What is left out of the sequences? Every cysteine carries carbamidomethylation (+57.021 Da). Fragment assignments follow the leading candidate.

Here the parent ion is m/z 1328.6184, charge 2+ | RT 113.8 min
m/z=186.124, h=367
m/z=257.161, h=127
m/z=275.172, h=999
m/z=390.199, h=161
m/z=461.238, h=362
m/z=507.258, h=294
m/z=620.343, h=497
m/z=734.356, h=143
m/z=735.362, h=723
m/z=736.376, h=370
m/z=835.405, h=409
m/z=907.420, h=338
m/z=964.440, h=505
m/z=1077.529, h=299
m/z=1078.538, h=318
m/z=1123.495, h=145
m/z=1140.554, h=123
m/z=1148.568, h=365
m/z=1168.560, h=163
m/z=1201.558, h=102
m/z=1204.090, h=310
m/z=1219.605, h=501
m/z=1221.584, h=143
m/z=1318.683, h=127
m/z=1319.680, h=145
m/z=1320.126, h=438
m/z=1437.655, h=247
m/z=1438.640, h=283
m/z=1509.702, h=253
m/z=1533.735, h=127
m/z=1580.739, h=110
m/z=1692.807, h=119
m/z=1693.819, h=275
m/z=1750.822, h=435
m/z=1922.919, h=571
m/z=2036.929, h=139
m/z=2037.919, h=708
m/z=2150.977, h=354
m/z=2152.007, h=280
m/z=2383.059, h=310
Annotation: 275.172 [y(3)], 390.199 [y(4)], 461.238 [y(5)], 734.356 [y(7)], 835.405 [y(8)], 964.440 [y(9)], 1077.529 [y(10)], 1148.568 [y(11)], 1219.605 [y(12)], 1318.683 [y(13)], 2036.929 [y(20)], 507.258 [b(5)], 620.343 [b(6)], 735.362 [b(7)], 907.420 [b(9)], 1123.495 [b(11)], 1437.655 [b(14)], 1692.807 [b(17)], 1922.919 [b(19)], 257.161 [y(3)-H2O], 1320.126 [precursor-NH3(2+)], 186.124 [internal GK], 1078.538 [y(10) 13C], 1319.680 [y(13) 13C]
Proposed peptides:
  SYAGKIDGDSESQVAAIETCIADGAK - secure
Molecular formula: C110H178N30O44S | Neutral mass: 2655.222 Da

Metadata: The peptides result from digestion with trypsin. The measurements were made on Q Exactive.